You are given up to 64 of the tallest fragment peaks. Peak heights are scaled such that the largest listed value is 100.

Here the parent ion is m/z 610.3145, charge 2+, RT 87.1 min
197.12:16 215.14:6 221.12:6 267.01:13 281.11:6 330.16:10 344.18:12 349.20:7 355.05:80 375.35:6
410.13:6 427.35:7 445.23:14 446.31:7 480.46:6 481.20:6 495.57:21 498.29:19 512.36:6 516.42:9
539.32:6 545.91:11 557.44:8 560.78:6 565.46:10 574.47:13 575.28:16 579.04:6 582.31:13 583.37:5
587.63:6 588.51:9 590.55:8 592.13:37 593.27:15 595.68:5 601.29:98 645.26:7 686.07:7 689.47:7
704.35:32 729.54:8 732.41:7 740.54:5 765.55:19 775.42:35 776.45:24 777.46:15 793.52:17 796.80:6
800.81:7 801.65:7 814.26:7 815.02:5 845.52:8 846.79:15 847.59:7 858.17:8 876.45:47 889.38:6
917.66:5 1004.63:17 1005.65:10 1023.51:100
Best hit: [Delta:H(2)C(2)]-VAFTAEEAVEK
Estimated probability: 0.70
Observed mass: 1218.614 Da
Matched peaks:
- 375.35: y3
- 575.28: y5
- 704.35: y6
- 775.42: y7
- 876.45: y8
- 1023.51: y9
- 512.36: y9++
- 197.12: b2
- 344.18: b3
- 445.23: b4
- 516.42: b5
- 645.26: b6
- 845.52: b8
- 427.35: b4-H2O
- 498.29: b5-H2O
- 601.29: precursor-H2O++

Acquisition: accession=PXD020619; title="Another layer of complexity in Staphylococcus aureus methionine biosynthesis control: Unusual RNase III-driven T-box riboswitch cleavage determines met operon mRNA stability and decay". The sample material stems from Staphylococcus aureus subsp. aureus str. Newman. Sample details: strain: Newman; material: cells; medium: chemically defined medium without methionine; treatment: methionine addition after methionine deprivation; dose: 10 mM methionine; time: 240 min after methionine addition; method: Orbitrap Elite, label-free. Digestion was done with trypsin. The fragments were produced by CID. Fragments were measured at unit resolution, so match them within 0.5 m/z.